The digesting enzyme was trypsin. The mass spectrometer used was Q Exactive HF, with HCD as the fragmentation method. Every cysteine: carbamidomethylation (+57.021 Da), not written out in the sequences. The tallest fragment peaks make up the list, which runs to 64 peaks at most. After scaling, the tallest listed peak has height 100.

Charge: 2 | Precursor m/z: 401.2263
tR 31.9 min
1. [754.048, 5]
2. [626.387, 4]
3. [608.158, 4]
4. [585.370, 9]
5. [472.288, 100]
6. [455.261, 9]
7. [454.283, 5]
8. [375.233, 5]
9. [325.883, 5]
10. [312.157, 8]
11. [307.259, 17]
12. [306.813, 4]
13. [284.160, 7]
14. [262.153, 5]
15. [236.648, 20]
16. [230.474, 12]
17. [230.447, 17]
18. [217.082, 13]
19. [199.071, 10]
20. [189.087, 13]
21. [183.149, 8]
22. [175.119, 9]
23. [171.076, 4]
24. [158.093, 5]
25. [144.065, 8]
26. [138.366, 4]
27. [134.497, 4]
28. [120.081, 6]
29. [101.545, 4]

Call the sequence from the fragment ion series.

Neutral mass 800.438 Da (precursor m/z 401.2263, 2+).

y ladder as read from the C-terminus, with water plus a proton (19.018) as the base:
y1 175.119: +156.101 = R
y2 262.153: +87.034 = S
y3 375.233: +113.080 = L/I
y4 472.288: +97.055 = P
y5 585.370: +113.082 = L/I
Remaining mass between the last y ion and MH+: 216.08 = a gap that could be D + T, or E + S

What the steps support is [216.08]LPLSR; they leave the rest open. L is written for L/I.

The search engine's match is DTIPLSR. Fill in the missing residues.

DT accounts for the 216.08 gap (calc. 216.075).
Its calculated mass is 800.439 Da, and the precursor gives 800.438.

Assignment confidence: confident, 99%
Marked peaks: 158.093 is y1-NH3, 175.119 is y1, 189.087 is a2, 199.071 is b2-H2O, 217.082 is b2, 236.648 is y4++, 262.153 is y2, 312.157 is b3-H2O, 375.233 is y3, 454.283 is y4-H2O, 455.261 is y4-NH3, 472.288 is y4, 585.370 is y5